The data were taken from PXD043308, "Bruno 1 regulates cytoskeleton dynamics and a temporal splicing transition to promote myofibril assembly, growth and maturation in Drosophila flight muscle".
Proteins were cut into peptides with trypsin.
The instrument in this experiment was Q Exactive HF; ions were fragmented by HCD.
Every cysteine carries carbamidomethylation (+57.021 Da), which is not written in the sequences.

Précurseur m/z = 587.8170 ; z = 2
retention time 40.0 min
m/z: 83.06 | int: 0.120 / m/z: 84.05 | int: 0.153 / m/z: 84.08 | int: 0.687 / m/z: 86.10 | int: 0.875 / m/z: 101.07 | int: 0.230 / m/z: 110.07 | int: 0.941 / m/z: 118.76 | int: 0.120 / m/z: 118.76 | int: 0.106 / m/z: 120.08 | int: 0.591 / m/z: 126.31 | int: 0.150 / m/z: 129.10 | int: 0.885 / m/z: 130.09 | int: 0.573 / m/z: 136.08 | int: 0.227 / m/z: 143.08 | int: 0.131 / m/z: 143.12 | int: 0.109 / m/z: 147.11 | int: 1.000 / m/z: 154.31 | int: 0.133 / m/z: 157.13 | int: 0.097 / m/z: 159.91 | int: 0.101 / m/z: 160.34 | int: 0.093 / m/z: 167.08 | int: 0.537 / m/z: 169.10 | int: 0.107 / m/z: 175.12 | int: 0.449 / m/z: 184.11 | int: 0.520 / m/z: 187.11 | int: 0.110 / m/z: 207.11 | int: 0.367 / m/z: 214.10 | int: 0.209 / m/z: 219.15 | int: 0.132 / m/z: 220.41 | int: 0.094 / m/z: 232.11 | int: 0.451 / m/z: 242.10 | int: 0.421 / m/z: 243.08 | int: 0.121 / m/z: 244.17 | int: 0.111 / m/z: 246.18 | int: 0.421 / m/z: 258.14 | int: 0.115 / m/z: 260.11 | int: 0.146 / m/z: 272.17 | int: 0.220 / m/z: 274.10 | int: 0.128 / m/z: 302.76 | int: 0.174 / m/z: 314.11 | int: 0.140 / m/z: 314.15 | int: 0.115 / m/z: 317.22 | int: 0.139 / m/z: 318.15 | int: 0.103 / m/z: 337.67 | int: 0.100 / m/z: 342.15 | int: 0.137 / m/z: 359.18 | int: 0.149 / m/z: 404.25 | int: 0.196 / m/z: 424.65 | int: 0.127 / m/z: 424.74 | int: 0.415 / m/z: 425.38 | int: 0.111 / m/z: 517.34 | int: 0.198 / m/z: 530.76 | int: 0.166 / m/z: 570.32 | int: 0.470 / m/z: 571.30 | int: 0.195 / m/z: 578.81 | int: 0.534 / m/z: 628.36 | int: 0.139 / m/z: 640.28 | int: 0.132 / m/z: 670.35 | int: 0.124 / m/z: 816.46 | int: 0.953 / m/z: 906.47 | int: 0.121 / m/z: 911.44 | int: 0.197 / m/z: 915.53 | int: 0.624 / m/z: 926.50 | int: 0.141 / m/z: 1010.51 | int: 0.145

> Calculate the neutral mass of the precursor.
1173.619 Da = 2 × (m/z − 1.00728).

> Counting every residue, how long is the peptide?
Its length is 11 residues.

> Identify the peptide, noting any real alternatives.
QMVGNQLSAVK
Match probability: 99%

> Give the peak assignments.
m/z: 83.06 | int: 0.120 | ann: ? / m/z: 84.05 | int: 0.153 | ann: imm(Q-NH3) / m/z: 84.08 | int: 0.687 | ann: imm(K-NH3) / m/z: 86.10 | int: 0.875 | ann: imm(L/I) / m/z: 101.07 | int: 0.230 | ann: a1 / m/z: 110.07 | int: 0.941 | ann: ? / m/z: 118.76 | int: 0.120 | ann: ? / m/z: 118.76 | int: 0.106 | ann: ? / m/z: 120.08 | int: 0.591 | ann: ? / m/z: 126.31 | int: 0.150 | ann: ? / m/z: 129.10 | int: 0.885 | ann: y1-H2O / m/z: 130.09 | int: 0.573 | ann: y1-NH3 / m/z: 136.08 | int: 0.227 | ann: ? / m/z: 143.08 | int: 0.131 | ann: ? / m/z: 143.12 | int: 0.109 | ann: ? / m/z: 147.11 | int: 1.000 | ann: y1 / m/z: 154.31 | int: 0.133 | ann: ? / m/z: 157.13 | int: 0.097 | ann: ? / m/z: 159.91 | int: 0.101 | ann: ? / m/z: 160.34 | int: 0.093 | ann: ? / m/z: 167.08 | int: 0.537 | ann: ? / m/z: 169.10 | int: 0.107 | ann: ? / m/z: 175.12 | int: 0.449 | ann: ? / m/z: 184.11 | int: 0.520 | ann: ? / m/z: 187.11 | int: 0.110 | ann: ? / m/z: 207.11 | int: 0.367 | ann: ? / m/z: 214.10 | int: 0.209 | ann: ? / m/z: 219.15 | int: 0.132 | ann: ? / m/z: 220.41 | int: 0.094 | ann: ? / m/z: 232.11 | int: 0.451 | ann: a2 / m/z: 242.10 | int: 0.421 | ann: b2-H2O / m/z: 243.08 | int: 0.121 | ann: b2-NH3 / m/z: 244.17 | int: 0.111 | ann: ? / m/z: 246.18 | int: 0.421 | ann: y2 / m/z: 258.14 | int: 0.115 | ann: internal SAV / m/z: 260.11 | int: 0.146 | ann: b2 / m/z: 272.17 | int: 0.220 | ann: ? / m/z: 274.10 | int: 0.128 | ann: ? / m/z: 302.76 | int: 0.174 | ann: ? / m/z: 314.11 | int: 0.140 | ann: ? / m/z: 314.15 | int: 0.115 | ann: ? / m/z: 317.22 | int: 0.139 | ann: y3 / m/z: 318.15 | int: 0.103 | ann: ? / m/z: 337.67 | int: 0.100 | ann: ? / m/z: 342.15 | int: 0.137 | ann: b3-NH3 / m/z: 359.18 | int: 0.149 | ann: b3 / m/z: 404.25 | int: 0.196 | ann: y4 / m/z: 424.65 | int: 0.127 | ann: ? / m/z: 424.74 | int: 0.415 | ann: ? / m/z: 425.38 | int: 0.111 | ann: ? / m/z: 517.34 | int: 0.198 | ann: y5 / m/z: 530.76 | int: 0.166 | ann: ? / m/z: 570.32 | int: 0.470 | ann: ? / m/z: 571.30 | int: 0.195 | ann: ? / m/z: 578.81 | int: 0.534 | ann: parent-H2O++ / m/z: 628.36 | int: 0.139 | ann: y6-NH3 / m/z: 640.28 | int: 0.132 | ann: b6-H2O / m/z: 670.35 | int: 0.124 | ann: ? / m/z: 816.46 | int: 0.953 | ann: y8 / m/z: 906.47 | int: 0.121 | ann: ? / m/z: 911.44 | int: 0.197 | ann: b9-H2O / m/z: 915.53 | int: 0.624 | ann: y9 / m/z: 926.50 | int: 0.141 | ann: ? / m/z: 1010.51 | int: 0.145 | ann: b10-H2O

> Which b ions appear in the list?
b2 and b3.

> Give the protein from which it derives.
Complexin (cpx, Q8IPM8), residues 8 to 18 (other genes whose proteins hold it: 1).

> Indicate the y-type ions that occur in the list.
y1, y2, y3, y4, y5, y8 and y9.